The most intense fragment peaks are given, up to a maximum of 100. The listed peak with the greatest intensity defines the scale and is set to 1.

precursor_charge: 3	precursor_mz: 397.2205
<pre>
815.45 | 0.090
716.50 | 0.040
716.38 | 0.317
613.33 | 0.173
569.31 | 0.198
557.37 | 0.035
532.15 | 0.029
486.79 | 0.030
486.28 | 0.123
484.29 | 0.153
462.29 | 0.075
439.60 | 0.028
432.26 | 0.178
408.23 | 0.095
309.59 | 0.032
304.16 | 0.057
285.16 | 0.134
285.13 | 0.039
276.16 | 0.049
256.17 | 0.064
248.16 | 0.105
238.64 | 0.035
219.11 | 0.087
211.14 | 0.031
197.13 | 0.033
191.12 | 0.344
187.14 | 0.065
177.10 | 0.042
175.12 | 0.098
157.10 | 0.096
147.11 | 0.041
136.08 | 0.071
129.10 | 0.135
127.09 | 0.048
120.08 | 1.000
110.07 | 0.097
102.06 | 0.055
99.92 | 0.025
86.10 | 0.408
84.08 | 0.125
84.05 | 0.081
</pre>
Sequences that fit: {"AFGVVFHSVAR": 0.99}
Modified residues: none
Molecular formula: C56H84N16O13
Monoisotopic mass: 1188.6404 Da
Error: -0.6 ppm
Share of listed intensity explained: 63%
Backbone bonds with an ion: 6 of 10
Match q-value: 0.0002
Precursor neutral mass: 1188.640 Da
Peak labels: {"110.07": "H immonium", "120.08": "F immonium", "129.10": "GV-CO internal", "157.10": "GV internal", "175.12": "y(1)", "191.12": "a(2)", "219.11": "b(2)", "276.16": "y(5)-H2O++", "285.13": "FH internal", "285.16": "y(5)++", "304.16": "FGV internal", "408.23": "y(7)++", "432.26": "y(4)", "486.28": "y(9)++", "569.31": "y(5)", "716.38": "y(6)", "815.45": "y(7)"}

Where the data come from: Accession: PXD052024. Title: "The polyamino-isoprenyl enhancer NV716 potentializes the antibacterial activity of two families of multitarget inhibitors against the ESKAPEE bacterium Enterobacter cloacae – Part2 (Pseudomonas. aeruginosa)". Source organism: Pseudomonas aeruginosa BWHPSA046. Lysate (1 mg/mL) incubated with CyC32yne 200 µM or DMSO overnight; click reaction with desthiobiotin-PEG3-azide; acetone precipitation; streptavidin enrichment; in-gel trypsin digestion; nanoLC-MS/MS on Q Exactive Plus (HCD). The sample: strain: PAO1; material: total cell lysate; extract: streptavidin enrichment of desthiobiotin-clicked proteins. The peptides result from digestion with trypsin. Acquired on Q Exactive Plus. Fragment peaks have been charge-reduced to 1+ wherever their charge could be determined.